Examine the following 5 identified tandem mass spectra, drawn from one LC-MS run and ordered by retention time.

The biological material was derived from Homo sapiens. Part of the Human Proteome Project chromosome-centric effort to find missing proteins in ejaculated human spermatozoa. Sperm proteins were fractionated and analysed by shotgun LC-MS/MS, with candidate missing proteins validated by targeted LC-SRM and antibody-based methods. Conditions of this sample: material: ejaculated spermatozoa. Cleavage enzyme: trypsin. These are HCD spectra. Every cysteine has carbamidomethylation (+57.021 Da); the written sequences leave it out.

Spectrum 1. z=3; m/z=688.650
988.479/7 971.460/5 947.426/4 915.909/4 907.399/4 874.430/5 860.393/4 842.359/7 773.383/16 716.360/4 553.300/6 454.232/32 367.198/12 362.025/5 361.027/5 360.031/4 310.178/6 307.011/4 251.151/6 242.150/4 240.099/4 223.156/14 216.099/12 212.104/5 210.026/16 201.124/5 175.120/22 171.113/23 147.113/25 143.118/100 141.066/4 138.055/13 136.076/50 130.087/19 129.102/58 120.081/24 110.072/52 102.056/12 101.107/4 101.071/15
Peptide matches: {"GIAGREEM(+15.99)TDNTGYVSGYK": 0.99}
Fragment ions: 101.107 -> immonium K, 102.056 -> immonium E, 129.102 -> y1-H2O, 130.087 -> y1-NH3, 136.076 -> immonium Y, 143.118 -> a2, 147.113 -> y1, 171.113 -> b2, 216.099 -> internal-NT, 242.150 -> b3, 310.178 -> y2, 367.198 -> y3, 454.232 -> y4, 553.300 -> y5, 716.360 -> y6, 773.383 -> y7, 860.393 -> b8, 874.430 -> y8, 947.426 -> y17²⁺, 971.460 -> y9-NH3, 988.479 -> y9

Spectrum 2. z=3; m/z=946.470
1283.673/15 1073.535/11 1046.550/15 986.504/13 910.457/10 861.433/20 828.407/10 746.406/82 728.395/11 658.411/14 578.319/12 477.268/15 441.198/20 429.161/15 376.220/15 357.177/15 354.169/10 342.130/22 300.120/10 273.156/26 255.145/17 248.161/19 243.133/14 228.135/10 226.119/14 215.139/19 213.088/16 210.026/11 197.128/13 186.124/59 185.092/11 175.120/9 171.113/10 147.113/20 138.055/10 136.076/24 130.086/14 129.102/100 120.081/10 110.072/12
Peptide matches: {"GKSPDEVLENIYGLM(+15.99)EGKDPATTGATK": 0.90}
Fragment ions: 129.102 -> y1-H2O, 130.086 -> y1-NH3, 136.076 -> immonium Y, 147.113 -> y1, 171.113 -> internal-GL, 185.092 -> internal-SP, 186.124 -> b2, 213.088 -> internal-PD, 215.139 -> internal-LE-CO, 228.135 -> internal-NI, 243.133 -> internal-LE, 248.161 -> y2, 255.145 -> b3-H2O, 273.156 -> b3, 300.120 -> internal-SPD, 342.130 -> internal-PDE, 357.177 -> b7²⁺, 376.220 -> y4, 429.161 -> internal-SPDE, 441.198 -> internal-PDEV, 477.268 -> y5, 578.319 -> y6, 728.395 -> y8-H2O, 746.406 -> y8, 828.407 -> y16²⁺, 861.433 -> y9, 1046.550 -> y11

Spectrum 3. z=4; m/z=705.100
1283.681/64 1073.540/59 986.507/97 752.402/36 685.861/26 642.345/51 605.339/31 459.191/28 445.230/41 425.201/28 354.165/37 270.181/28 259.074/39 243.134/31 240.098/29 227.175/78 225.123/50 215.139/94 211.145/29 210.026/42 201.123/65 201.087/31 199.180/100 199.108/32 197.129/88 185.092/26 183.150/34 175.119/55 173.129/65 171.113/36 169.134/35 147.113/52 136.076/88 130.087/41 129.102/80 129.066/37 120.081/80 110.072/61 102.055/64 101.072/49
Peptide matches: {"EIEASAEVSPTTMTSPISPHFTVTER": 0.90}
Fragment ions: 102.055 -> a1, 110.072 -> immonium H, 120.081 -> immonium F, 171.113 -> internal-PT-CO, 173.129 -> internal-IS-CO, 175.119 -> y1, 183.150 -> internal-PI-CO, 185.092 -> internal-SP, 199.108 -> internal-PT, 201.087 -> internal-EA, 201.123 -> internal-IS, 211.145 -> internal-PI, 215.139 -> a2, 225.123 -> b2-H2O, 243.134 -> b2, 354.165 -> b3-H2O, 425.201 -> b4-H2O, 445.230 -> y7²⁺, 642.345 -> y11²⁺, 685.861 -> y12²⁺, 752.402 -> y6, 986.507 -> y8, 1073.540 -> y9, 1283.681 -> y11

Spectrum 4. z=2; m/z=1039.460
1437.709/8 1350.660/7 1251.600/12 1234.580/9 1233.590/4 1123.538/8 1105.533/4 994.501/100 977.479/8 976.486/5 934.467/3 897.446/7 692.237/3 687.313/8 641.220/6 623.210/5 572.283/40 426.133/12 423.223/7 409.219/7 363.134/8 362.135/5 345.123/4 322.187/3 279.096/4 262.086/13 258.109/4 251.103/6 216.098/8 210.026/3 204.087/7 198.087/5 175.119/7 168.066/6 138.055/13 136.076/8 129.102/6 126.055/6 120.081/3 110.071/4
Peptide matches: {"DYM(+15.99)NTSVQEPPLDYSFR": 0.99}
Fragment ions: 120.081 -> immonium F, 136.076 -> immonium Y, 175.119 -> y1, 198.087 -> internal-NT-H2O, 216.098 -> internal-NT, 251.103 -> a2, 258.109 -> internal-QE, 262.086 -> internal-M(+15.99)N, 279.096 -> b2, 322.187 -> y2, 345.123 -> internal-M(+15.99)NT-H2O, 362.135 -> b3-CH4SO, 363.134 -> internal-M(+15.99)NT, 409.219 -> y3, 423.223 -> internal-PPLD, 426.133 -> b3, 572.283 -> y4, 623.210 -> b5-H2O, 641.220 -> b5, 687.313 -> y5, 897.446 -> y7, 976.486 -> y8-H2O, 977.479 -> y8-NH3, 994.501 -> y8, 1105.533 -> y9-H2O, 1123.538 -> y9, 1233.590 -> y10-H2O, 1234.580 -> y10-NH3, 1251.600 -> y10, 1350.660 -> y11, 1437.709 -> y12

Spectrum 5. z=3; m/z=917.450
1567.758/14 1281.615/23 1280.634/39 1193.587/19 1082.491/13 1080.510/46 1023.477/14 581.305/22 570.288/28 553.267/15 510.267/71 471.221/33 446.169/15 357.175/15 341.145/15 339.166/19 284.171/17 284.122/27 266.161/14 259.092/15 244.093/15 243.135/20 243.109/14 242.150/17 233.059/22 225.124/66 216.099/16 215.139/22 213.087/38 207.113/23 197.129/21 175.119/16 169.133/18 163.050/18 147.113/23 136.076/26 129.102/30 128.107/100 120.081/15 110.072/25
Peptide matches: {"(+43.01)-LSNNVEELLQSSLSLGGQEQAPEHK": 0.90}
Fragment ions: 110.072 -> immonium H, 129.102 -> a1, 147.113 -> y1, 207.113 -> y3²⁺, 243.109 -> internal-GGQ, 266.161 -> y2-H2O, 284.171 -> y2, 341.145 -> b3-NH3, 510.267 -> y4, 553.267 -> b5-H2O, 581.305 -> y5, 1023.477 -> y9, 1080.510 -> y10, 1193.587 -> y11, 1280.634 -> y12, 1567.758 -> y15